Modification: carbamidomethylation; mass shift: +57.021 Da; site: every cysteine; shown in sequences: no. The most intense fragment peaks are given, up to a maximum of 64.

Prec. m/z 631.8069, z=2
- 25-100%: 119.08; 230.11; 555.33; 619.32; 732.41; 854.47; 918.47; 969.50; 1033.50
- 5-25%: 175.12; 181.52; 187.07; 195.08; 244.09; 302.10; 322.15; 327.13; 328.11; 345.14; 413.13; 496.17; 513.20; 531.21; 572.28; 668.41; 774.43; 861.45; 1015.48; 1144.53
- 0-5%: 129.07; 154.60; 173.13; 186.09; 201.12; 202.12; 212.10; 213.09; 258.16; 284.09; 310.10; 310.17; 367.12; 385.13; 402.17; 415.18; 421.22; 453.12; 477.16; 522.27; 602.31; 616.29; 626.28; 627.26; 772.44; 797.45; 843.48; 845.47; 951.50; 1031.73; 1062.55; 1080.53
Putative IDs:
* TQDGELPTVM(ox)R | 99%
Formula: C51H87N15O20S; Mass error: +1.6 ppm; Intensity explained: 84%; Bonds covered: 9 of 10; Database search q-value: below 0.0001; Protein's organism: Toxoplasma gondii
Matched peaks: 175.12 y1, 322.15 y2, 421.22 y3, 522.27 y4, 619.32 y5, 310.17 y5++, 732.41 y6, 861.45 y7, 918.47 y8, 1033.50 y9, 230.11 b2, 345.14 b3, 402.17 b4, 531.21 b5, 258.16 y2-CH4SO, 555.33 y5-CH4SO, 668.41 y6-CH4SO, 797.45 y7-CH4SO, 854.47 y8-CH4SO, 969.50 y9-CH4SO, 1015.48 y9-H2O, 1144.53 y10-NH3, 572.28 y10-H2O++, 212.10 b2-H2O, 213.09 b2-NH3, 327.13 b3-H2O, 328.11 b3-NH3, 385.13 b4-NH3, 513.20 b5-H2O, 626.28 b6-H2O, 627.26 b6-NH3, 202.12 a2, 173.13 internal TV-CO, 187.07 internal GE, 201.12 internal TV, 244.09 internal QD, 284.09 internal DGE-H2O, 302.10 internal DGE, 415.18 internal DGEL

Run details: The sample derives from Toxoplasma gondii ME49. Sample conditions: strain: ME49; extract: in-gel tryptic digest. Cleavage enzyme: trypsin. Mass spectrometer used: Orbitrap Eclipse.